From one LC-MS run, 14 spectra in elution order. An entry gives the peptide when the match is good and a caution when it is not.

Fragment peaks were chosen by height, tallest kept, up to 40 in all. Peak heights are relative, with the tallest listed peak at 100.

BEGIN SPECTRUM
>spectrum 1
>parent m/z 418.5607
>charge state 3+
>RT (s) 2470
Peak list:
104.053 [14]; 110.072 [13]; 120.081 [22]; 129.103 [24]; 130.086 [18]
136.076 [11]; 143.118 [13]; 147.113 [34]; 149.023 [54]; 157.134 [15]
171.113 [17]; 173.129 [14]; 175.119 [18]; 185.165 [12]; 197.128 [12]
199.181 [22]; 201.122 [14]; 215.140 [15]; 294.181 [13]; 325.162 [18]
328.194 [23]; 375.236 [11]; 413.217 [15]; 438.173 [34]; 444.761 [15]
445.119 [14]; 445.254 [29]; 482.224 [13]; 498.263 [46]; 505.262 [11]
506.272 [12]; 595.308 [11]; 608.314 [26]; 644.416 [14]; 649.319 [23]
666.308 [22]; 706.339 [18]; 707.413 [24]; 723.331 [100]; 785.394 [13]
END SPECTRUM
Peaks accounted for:
- 147.113: y1
- 413.217: y3
- 785.394: y6
- 129.103: y1-H2O
- 130.086: y1-NH3
- 505.262: y8-NH3²⁺
- 328.194: a3
- 110.072: imm H
Best hit: LNQLC[Carbamidomethyl]VLHEK
Reliability: tentative
Close rivals: nothing close

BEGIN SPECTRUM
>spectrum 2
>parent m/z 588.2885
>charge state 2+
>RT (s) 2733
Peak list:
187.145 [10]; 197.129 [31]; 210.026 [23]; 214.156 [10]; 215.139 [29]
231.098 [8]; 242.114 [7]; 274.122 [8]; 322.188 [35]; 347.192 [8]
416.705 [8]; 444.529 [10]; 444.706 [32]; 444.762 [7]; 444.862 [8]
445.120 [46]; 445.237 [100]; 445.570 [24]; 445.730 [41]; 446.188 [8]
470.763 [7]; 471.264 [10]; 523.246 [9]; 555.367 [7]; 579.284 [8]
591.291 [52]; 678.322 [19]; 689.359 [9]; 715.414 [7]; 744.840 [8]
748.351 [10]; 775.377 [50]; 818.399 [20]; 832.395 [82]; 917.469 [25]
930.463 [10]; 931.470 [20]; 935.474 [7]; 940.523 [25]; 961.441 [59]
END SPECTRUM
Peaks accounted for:
- 322.188: y2
- 591.291: y5
- 678.322: y6
- 775.377: y7
- 832.395: y8
- 416.705: y8²⁺
- 961.441: y9
- 215.139: b2
- 197.129: b2-H2O
- 187.145: a2
- 579.284: precursor-H2O²⁺
- 231.098: int(TE)
- 242.114: int(GPS)
Best hit: LTEGPSPGDFR
Reliability: firm
Close rivals: nothing close
Elemental formula: C51H78N14O18; Bonds covered: 6 of 10

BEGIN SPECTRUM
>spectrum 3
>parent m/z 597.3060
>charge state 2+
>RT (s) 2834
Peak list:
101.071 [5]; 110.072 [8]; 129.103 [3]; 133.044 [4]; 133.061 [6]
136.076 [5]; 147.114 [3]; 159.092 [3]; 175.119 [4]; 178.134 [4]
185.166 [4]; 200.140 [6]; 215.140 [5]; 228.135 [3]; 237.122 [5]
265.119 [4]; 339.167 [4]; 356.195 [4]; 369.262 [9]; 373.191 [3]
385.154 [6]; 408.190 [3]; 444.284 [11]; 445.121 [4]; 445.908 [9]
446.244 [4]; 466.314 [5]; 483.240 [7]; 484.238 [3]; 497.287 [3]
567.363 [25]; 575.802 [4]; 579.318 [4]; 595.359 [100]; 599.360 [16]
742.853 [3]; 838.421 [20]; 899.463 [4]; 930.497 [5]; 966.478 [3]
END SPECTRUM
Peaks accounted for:
- 175.119: y1
- 838.421: y6
- 966.478: y7
- 228.135: b2
- 356.195: b3
- 339.167: b3-NH3
- 200.140: a2
- 101.071: imm Q
- 136.076: imm Y
Best hit: NLQPQYQFR
Reliability: speculative
Close rivals: nothing close

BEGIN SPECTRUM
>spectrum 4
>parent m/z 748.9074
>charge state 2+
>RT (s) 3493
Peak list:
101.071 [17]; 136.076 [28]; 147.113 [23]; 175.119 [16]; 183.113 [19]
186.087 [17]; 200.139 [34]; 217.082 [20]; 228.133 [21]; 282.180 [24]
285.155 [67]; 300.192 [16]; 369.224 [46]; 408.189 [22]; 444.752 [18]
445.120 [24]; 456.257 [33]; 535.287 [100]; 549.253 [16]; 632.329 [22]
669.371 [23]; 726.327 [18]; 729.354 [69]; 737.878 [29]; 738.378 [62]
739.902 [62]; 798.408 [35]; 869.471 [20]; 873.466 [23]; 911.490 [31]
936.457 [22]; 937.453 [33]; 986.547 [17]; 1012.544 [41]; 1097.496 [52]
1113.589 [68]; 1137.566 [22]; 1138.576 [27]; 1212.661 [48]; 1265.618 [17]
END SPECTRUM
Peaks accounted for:
- 175.119: y1
- 369.224: y3
- 456.257: y4
- 669.371: y6
- 798.408: y7
- 911.490: y8
- 1012.544: y9
- 1113.589: y10
- 1212.661: y11
- 186.087: b2
- 285.155: b3
- 101.071: a1
- 739.902: precursor-H2O²⁺
- 282.180: int(VVT-H2O)
- 300.192: int(VVT)
Best hit: QGVVTTLENVSPPR
Reliability: firm
Close rivals: nothing close
Elemental formula: C64H109N19O22; Bonds covered: 10 of 13; Protein's organism: Homo sapiens

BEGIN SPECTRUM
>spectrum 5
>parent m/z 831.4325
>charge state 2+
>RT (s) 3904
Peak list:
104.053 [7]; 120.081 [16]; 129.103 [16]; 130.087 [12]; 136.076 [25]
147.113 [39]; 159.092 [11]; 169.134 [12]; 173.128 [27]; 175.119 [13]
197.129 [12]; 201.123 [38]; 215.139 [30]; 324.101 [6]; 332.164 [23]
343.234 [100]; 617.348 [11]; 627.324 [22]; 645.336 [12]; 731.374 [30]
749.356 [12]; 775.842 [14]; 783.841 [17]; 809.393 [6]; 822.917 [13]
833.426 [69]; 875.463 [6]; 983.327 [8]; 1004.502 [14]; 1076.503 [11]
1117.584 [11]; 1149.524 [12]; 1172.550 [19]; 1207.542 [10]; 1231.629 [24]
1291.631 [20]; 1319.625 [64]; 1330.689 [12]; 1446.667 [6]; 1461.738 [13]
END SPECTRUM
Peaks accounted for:
- 147.113: y1
- 343.234: y3
- 875.463: y8
- 1004.502: y9
- 1117.584: y10
- 1231.629: y11
- 1330.689: y12
- 1461.738: y13
- 731.374: y13²⁺
- 201.123: b2
- 332.164: b3
- 1149.524: b10
- 1319.625: b12
- 129.103: y1-H2O
- 130.087: y1-NH3
- 173.128: a2
- 1291.631: a12
- 822.917: precursor-NH3²⁺
- 169.134: int(PV-CO)
- 197.129: int(PV)
- 104.053: imm M
Best hit: TVMVNIENPEGIPVK, carrying a sodium ion in place of a proton (+21.982 Da) at an undetermined site
Reliability: good
Close rivals: nothing close
Protein's organism: Homo sapiens

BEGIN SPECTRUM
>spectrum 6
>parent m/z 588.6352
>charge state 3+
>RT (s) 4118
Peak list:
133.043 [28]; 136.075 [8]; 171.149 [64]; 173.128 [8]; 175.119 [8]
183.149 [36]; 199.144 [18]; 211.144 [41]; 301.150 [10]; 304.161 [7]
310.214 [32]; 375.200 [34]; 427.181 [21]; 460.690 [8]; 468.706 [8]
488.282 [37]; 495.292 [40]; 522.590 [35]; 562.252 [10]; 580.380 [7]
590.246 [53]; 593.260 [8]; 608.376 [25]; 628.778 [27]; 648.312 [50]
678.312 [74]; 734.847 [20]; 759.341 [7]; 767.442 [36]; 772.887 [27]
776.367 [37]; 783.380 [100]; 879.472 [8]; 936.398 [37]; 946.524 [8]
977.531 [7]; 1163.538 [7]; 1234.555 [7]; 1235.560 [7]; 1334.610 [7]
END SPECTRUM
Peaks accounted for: no ion series assigned
Best hit: no reliable match

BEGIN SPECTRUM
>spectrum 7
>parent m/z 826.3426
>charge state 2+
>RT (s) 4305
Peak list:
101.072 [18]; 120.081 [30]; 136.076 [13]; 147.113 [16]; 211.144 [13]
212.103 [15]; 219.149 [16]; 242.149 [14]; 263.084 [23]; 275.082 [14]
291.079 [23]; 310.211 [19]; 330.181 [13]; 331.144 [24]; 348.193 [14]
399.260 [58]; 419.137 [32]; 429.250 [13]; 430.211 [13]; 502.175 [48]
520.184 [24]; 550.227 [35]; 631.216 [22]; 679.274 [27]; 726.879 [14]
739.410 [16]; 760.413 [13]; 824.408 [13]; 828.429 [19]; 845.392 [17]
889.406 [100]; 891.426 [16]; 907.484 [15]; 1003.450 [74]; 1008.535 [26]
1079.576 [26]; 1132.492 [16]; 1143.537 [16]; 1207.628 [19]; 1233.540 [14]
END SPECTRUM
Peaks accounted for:
- 147.113: y1
- 550.227: y4
- 679.274: y5
- 889.406: y7
- 1003.450: y8
- 1132.492: y9
- 1233.540: y10
- 291.079: b2
- 419.137: b3
- 520.184: b4
- 502.175: b4-H2O
- 631.216: b5-H2O
- 263.084: a2
- 211.144: int(PL)
- 212.103: int(NP)
- 101.072: imm Q
- 120.081: imm F
Best hit: C[Pyro-carbamidomethyl]FQTENPLEC[Carbamidomethyl]QDK
Reliability: fair
Close rivals: nothing close

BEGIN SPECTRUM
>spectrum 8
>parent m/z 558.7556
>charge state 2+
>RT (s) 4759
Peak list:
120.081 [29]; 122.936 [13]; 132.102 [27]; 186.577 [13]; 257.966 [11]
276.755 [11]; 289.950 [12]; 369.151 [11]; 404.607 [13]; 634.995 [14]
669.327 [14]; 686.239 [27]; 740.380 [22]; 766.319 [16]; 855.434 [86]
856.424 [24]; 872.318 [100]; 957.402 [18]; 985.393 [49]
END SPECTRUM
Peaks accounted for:
- 132.102: y1
- 669.327: y5
- 855.434: y7
- 686.239: b6
- 872.318: b7
- 985.393: b8
Best hit: TC[Carbamidomethyl]SVSEWII with a sodium ion in place of a proton (+21.982 Da) (unlocalised)
Reliability: good
Close rivals: nothing close
Protein's organism: Homo sapiens

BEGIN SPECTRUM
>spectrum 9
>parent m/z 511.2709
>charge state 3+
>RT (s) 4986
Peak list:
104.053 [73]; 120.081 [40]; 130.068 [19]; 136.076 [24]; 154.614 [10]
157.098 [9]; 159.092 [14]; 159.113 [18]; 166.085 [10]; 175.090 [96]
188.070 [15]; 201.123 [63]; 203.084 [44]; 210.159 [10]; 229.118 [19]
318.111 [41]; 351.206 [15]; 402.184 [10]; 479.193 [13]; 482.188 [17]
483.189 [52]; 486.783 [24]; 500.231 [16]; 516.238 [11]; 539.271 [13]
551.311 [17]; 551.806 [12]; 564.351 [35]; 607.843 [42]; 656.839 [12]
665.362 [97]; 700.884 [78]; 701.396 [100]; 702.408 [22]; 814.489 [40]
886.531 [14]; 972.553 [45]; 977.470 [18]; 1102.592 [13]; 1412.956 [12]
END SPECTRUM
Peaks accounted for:
- 564.351: y4
- 701.396: y5
- 351.206: y5²⁺
- 814.489: y6
- 972.553: y8
- 486.783: y8²⁺
- 551.311: y9²⁺
- 607.843: y10²⁺
- 665.362: y11²⁺
- 700.884: y12²⁺
- 203.084: b2
- 318.111: b3
- 656.839: y11-NH3²⁺
- 175.090: a2
- 201.123: int(DL-CO)
- 229.118: int(DL)
- 104.053: imm M
- 136.076: imm Y
Best hit: MADLESALHYILR
Reliability: firm
Close rivals: nothing close
Elemental formula: C68H110N18O20S; Bonds covered: 8 of 12; Protein's organism: Homo sapiens

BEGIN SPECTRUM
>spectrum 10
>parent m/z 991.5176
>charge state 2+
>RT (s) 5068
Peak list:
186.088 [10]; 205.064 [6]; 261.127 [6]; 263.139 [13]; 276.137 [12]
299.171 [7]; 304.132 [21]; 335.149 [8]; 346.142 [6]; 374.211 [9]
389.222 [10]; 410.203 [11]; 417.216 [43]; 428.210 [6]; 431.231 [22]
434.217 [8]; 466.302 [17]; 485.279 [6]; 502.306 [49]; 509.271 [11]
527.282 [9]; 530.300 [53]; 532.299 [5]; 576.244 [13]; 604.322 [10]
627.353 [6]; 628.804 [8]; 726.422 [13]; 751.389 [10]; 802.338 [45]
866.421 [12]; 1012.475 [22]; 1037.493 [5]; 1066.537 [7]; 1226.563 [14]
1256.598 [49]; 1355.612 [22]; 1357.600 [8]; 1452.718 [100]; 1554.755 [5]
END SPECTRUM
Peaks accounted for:
- 576.244: y5
- 802.338: y7
- 1012.475: y9
- 1256.598: y11
- 628.804: y11²⁺
- 1452.718: y13
- 374.211: b3
- 431.231: b4
- 530.300: b5
- 627.353: b6
- 726.422: b7
- 466.302: b5-CH4SO
- 502.306: a5
- 205.064: int(M[Oxidation]G)
- 261.127: int(LM[Oxidation])
- 304.132: int(M[Oxidation]GV)
- 417.216: int(LM[Oxidation]GV)
Best hit: ILM[Oxidation]GVPVPFPIPEPDGC[Carbamidomethyl]K
Reliability: good
Close rivals: nothing close
Elemental formula: C91H144N20O25S2; Bonds covered: 8 of 17; Protein's organism: Homo sapiens

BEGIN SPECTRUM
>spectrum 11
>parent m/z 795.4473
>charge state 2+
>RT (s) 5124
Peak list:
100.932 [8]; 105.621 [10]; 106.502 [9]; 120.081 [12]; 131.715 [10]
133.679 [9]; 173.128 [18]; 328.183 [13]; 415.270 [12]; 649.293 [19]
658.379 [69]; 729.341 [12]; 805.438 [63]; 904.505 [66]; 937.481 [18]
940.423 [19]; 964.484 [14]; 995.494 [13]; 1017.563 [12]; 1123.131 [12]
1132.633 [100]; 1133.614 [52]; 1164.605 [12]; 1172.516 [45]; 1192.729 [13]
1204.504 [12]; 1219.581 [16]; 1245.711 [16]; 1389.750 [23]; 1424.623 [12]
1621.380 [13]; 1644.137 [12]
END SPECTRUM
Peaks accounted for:
- 658.379: y6
- 805.438: y7
- 904.505: y8
- 1132.633: y10
- 1245.711: y11
- 1389.750: y13
- 173.128: a2
- 328.183: int(DIV)
- 120.081: imm F
Best hit: SIGSIDIVFPDVISK
Reliability: good
Close rivals: nothing close
Elemental formula: C73H120N16O23; Bonds covered: 6 of 14; Protein's organism: Homo sapiens

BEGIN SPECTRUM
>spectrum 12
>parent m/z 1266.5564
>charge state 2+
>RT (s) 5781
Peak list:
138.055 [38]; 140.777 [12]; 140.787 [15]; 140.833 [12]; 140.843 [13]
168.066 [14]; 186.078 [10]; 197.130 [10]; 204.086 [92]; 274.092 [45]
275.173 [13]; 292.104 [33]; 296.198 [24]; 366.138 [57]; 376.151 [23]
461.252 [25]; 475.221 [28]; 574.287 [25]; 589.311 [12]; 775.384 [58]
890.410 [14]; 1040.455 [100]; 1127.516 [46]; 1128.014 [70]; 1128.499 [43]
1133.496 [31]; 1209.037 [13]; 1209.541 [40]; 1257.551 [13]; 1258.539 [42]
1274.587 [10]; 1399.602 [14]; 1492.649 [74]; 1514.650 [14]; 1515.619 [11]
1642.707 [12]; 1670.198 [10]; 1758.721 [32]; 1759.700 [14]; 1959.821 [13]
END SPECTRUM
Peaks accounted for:
- 275.173: y2
- 461.252: y3
- 589.311: y5
- 775.384: y6
- 890.410: y7
- 1133.496: y9
- 1492.649: y12
- 1758.721: y14
- 1127.516: y19²⁺
- 1209.037: y20²⁺
- 376.151: b3
- 475.221: b4
- 574.287: b5
- 1040.455: b9
- 1399.602: b12
- 1642.707: b14
- 1257.551: precursor-H2O²⁺
- 197.130: int(PV)
- 296.198: int(PVV)
- 1128.014: y19²⁺ iso1
Best hit: DYPVVSIEDPFDQDDWGAWQK plus a sodium ion in place of a proton (+21.982 Da), site not determined
Reliability: good
Close rivals: nothing close
Protein's organism: Homo sapiens

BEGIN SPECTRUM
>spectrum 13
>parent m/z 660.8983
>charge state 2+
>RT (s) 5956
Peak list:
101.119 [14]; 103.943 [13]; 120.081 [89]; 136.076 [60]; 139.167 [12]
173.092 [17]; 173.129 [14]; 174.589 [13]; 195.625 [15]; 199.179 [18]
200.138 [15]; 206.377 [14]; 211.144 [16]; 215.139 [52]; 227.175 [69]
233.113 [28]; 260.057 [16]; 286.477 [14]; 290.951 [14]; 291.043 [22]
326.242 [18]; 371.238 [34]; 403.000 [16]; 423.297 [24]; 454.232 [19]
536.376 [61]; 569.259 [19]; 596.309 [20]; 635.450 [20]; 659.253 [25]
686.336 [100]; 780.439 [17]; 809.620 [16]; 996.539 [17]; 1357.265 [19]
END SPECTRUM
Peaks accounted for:
- 233.113: y2
- 686.336: y6
- 227.175: b2
- 326.242: b3
- 423.297: b4
- 536.376: b5
- 635.450: b6
- 199.179: a2
- 454.232: int(PDLQ)
- 569.259: int(PDLQD)
Best hit: LLVPLVPDLQDV
Reliability: good
Close rivals: nothing close
Elemental formula: C62H105N13O18; Bonds covered: 6 of 11; Protein's organism: Homo sapiens

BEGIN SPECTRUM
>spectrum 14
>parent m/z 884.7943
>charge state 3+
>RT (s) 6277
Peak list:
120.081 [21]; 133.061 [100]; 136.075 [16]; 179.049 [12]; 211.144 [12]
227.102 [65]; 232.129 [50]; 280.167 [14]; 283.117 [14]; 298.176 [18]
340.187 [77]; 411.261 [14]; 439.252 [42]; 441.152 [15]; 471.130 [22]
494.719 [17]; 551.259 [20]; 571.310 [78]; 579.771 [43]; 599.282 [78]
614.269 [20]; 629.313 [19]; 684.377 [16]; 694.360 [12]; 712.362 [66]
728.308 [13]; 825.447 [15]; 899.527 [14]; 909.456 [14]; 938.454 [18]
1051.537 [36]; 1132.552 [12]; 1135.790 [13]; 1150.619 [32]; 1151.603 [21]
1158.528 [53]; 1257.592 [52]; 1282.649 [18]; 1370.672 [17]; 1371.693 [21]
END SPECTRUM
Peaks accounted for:
- 133.061: y1
- 232.129: y2
- 571.310: y5
- 684.377: y6
- 1282.649: y11
- 1158.528: b11
- 1257.592: b12
- 1370.672: b13
- 728.308: b7-H2O
- 439.252: int(PELV)
- 712.362: int(PLSWDI)
Best hit: QDSLSSQNQLGVLPLSWDIPELVN
Reliability: good
Close rivals: nothing close
Elemental formula: C117H186N30O40; Bonds covered: 7 of 23; Protein's organism: Homo sapiens

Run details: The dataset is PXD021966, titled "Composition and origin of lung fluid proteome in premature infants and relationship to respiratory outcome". The sample is from Homo sapiens. Sample details: material: tracheal aspirate; clinical group: intubated premature infant with lung injury. The sample was digested using trypsin. Fragmentation by HCD; spectra measured on Q Exactive.